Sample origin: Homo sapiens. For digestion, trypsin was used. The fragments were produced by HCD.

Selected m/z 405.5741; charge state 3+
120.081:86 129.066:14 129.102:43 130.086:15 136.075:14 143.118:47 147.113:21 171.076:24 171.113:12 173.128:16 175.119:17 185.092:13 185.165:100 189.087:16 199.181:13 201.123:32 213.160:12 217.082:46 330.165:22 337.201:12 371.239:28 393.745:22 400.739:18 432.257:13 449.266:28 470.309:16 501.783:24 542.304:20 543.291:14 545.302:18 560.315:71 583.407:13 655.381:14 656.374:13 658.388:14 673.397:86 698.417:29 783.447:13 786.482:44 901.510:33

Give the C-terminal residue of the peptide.
Lysine, K.

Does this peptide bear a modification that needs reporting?
Modifications to report: none.

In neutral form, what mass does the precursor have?
The calculation (m/z − 1.00728) × 3 returns 1213.700 Da.

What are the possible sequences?
1) LVTDLLQREK - confident, 99%

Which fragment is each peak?
y1-H2O 129.102 | y1-NH3 130.086 | y1 147.113 | internal VT-CO 173.128 | a2 185.165 | internal TD-CO 189.087 | internal VT 201.123 | b2 213.160 | internal TD 217.082 | internal TDL 330.165 | y5++ 337.201 | y6++ 393.745 | y3 432.257 | y8++ 501.783 | y4-H2O 542.304 | y4-NH3 543.291 | y4 560.315 | y5-NH3 656.374 | y5 673.397 | y6 786.482 | y7 901.510

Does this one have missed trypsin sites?
The missed-cleavage count is 1, with no cut after R8.

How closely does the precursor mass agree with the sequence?
Since the calculated m/z is 405.5750, the error works out to -2.1 ppm.

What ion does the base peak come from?
The peak at m/z 185.165 belongs to a2, i.e. the first 2 residues (LV), charge 1+, minus CO.

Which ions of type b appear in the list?
b2.